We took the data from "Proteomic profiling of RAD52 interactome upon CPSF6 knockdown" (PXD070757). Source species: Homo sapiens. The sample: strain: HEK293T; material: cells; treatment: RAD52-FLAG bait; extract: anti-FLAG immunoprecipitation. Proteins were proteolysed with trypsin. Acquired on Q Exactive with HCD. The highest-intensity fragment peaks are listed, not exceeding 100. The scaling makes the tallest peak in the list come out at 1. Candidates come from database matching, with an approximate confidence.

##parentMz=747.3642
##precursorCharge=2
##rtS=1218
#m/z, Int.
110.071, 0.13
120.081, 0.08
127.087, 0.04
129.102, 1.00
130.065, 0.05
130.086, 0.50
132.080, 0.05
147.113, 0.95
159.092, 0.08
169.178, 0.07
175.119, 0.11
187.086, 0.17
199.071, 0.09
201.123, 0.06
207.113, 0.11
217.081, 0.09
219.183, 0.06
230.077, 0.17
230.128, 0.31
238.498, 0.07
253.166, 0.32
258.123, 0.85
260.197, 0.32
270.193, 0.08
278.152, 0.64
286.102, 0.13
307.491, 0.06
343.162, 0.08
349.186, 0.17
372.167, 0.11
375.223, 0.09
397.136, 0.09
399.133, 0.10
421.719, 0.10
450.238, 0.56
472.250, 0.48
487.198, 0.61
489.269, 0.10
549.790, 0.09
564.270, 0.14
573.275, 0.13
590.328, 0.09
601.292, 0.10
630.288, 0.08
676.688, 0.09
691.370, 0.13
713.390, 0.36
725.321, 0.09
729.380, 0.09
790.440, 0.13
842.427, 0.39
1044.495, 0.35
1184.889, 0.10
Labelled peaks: 129.102 = y1-H2O, 130.086 = y1-NH3, 147.113 = y1, 199.071 = int. ES-H2O, 217.081 = int. ES, 253.166 = b2-NH3, 270.193 = b2, 278.152 = y2, 349.186 = y3, 421.719 = b8++, 450.238 = y4, 472.250 = b4, 564.270 = b11-H2O++, 573.275 = b11++, 713.390 = b7, 842.427 = b8, 1044.495 = b10
Top candidate: LRSDAGLESDTAMK
Assignment confidence: 99%
Lower-ranked matches: nothing close
Mods: none
Chemical formula: C60H104N18O24S
Calculated mass: 1492.7192 Da
Error: -3.6 ppm
Backbone bonds with an ion: 8 of 13
From protein: Nucleolar RNA helicase 2 (DDX21, Q9NR30)
Position in protein: 5-18
Observed mass: 1492.714 Da